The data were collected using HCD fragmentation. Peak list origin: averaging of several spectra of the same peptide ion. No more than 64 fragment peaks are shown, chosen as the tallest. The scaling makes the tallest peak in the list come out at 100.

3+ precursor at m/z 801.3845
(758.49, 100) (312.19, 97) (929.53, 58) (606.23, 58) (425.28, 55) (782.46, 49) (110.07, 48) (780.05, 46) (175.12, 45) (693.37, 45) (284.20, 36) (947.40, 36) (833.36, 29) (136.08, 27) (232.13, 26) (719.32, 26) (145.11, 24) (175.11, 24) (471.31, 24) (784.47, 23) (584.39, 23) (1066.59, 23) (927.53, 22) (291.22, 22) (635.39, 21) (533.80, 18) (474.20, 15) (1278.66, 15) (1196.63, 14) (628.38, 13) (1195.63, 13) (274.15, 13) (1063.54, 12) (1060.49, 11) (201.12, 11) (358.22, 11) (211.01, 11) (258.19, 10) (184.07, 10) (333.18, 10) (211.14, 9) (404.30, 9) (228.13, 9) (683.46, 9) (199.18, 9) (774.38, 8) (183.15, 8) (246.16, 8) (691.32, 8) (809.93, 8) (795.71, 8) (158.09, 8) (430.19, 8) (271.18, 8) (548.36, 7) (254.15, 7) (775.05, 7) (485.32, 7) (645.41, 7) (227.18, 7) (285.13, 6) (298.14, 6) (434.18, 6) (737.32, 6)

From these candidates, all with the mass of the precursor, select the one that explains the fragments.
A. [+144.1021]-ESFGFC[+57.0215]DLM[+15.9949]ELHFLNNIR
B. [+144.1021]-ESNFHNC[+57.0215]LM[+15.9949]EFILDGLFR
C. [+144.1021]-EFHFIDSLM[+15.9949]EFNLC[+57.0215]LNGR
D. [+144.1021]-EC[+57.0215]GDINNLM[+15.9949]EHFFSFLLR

D, that is, [+144.1021]-EC[+57.0215]GDINNLM[+15.9949]EHFFSFLLR. Matching b and y ions: 2 for A, 2 for B, 2 for C and 16 for D.

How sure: firm
Peak labels:
- 110.07: immonium H
- 145.11: tag ion
- 158.09: y1-NH3
- 175.12: y1
- 246.16: a1
- 271.18: y2-NH3
- 274.15: b1
- 434.18: b2
- 533.80: y8++
- 548.36: y4
- 606.23: b4
- 635.39: y5
- 691.32: a5
- 719.32: b5
- 737.32: b11++
- 780.05: p-CH4SO+++
- 782.46: y6
- 795.71: p-NH3+++
- 833.36: b6
- 929.53: y7
- 947.40: b7
- 1060.49: b8
- 1066.59: y8
- 1195.63: y9
- 1196.63: y9 iso1
- 1278.66: y10-CH4SO